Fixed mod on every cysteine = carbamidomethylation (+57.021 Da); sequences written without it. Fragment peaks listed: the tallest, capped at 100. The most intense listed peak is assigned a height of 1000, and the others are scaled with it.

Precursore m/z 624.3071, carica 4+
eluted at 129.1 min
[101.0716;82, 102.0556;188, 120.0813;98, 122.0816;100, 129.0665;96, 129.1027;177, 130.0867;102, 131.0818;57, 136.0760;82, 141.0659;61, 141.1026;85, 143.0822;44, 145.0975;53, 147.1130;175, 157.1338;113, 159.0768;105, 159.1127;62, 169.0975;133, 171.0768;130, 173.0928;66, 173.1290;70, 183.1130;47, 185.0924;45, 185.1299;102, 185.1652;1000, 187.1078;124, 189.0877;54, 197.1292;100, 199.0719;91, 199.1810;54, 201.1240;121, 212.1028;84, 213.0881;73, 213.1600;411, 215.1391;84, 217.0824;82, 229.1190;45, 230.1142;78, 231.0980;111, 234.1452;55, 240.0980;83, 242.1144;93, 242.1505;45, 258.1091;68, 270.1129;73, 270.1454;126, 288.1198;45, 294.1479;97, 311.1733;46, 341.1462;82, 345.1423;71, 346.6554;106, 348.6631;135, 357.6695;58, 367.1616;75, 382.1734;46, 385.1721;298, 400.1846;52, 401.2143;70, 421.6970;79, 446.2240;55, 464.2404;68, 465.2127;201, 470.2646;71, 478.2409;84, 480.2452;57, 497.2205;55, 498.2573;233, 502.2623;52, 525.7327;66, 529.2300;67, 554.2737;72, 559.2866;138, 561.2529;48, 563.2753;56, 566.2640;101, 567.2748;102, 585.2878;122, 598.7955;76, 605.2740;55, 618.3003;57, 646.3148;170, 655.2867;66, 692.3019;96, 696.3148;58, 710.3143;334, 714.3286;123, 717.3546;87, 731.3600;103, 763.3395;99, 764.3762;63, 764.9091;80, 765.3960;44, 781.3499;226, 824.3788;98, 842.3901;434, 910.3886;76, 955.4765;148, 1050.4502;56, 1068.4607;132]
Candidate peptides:
#1 VIPATDLSEQISTAGTEASGTGNM(+15.99)K (fairly high, 90%)
Modifications: oxidation on M24; Formula: C102H172N28O42S; Calculated mass: 2493.1905 Da; Precursor mass error: +3.5 ppm; Share of listed intensity explained: 51%; Protein match: Glycogen phosphorylase, liver form (PYGL, P06737); Location: 657-681; Taxon: Homo sapiens; Neutral mass: 2493.199 Da; Stretches of unproven order: V1-I2, P3-A14, G15-T16, S19-G20, G22-N23
What each peak is: 147.1130 y1+, 294.1479 y2+, 465.2127 y4+, 566.2640 y5+, 710.3143 y7+, 781.3499 y8+, 910.3886 y9+, 1068.4607 y11+, 213.1600 b2+, 129.1027 y1-H2O+, 130.0867 y1-NH3+, 401.2143 y4-CH4SO+, 502.2623 y5-CH4SO+, 559.2866 y6-CH4SO+, 605.2740 y6-H2O+, 646.3148 y7-CH4SO+, 692.3019 y7-H2O+, 346.6554 y7-H2O++, 717.3546 y8-CH4SO+, 763.3395 y8-H2O+, 382.1734 y8-H2O++, 497.2205 y10-H2O++, 1050.4502 y11-H2O+, 525.7327 y11-H2O++, 561.2529 y12-H2O++, 655.2867 y14-H2O++, 185.1652 a2+, 212.1028 int TAG-H2O, 230.1142 int TAG, 270.1454 int PAT, 288.1198 int ATD, 345.1423 int SEQ, 385.1721 int PATD, 498.2573 int PATDL, 585.2878 int PATDLS, 101.0716 immonium Q, 102.0556 immonium E

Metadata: The sample analysed here came from Homo sapiens. Sample details: method: Q Exactive, LC-MS/MS. The proteins had been digested by trypsin. Fragmentation used: HCD.